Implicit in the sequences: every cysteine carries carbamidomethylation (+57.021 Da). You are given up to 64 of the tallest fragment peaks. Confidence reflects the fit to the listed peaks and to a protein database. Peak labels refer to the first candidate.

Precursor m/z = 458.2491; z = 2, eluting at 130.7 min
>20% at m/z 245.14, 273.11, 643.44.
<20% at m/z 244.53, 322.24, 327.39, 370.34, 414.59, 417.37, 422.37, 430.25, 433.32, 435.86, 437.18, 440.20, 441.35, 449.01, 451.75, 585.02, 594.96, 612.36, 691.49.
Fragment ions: [(433.32, "y3 +EER"), (643.44, "y5 +PI"), (322.24, "y5²⁺"), (273.11, "b2 +[+26.0157]-FV"), (245.14, "a2")]
Rank 1: [+26.0157]-FVPIEER
Estimated confidence: 0.85
Modified residues: an acetaldehyde adduct on the N-terminus
Error: -2.8 ppm
Share of listed intensity explained: 79%
Backbone bonds with an ion: 2 of 6
Precursor neutral mass: 914.484 Da

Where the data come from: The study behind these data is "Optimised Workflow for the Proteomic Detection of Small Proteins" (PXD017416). Species sampled: Bacillus subtilis subsp. subtilis str. 168. Experimental condition: strain: 168 trp+; material: cells; extract: trypsin digest; method: LTQ Orbitrap Elite, CID. Proteolysis: trypsin. Fragmentation was carried out by CID. Low-resolution MS/MS; allow 0.5 m/z on fragment masses.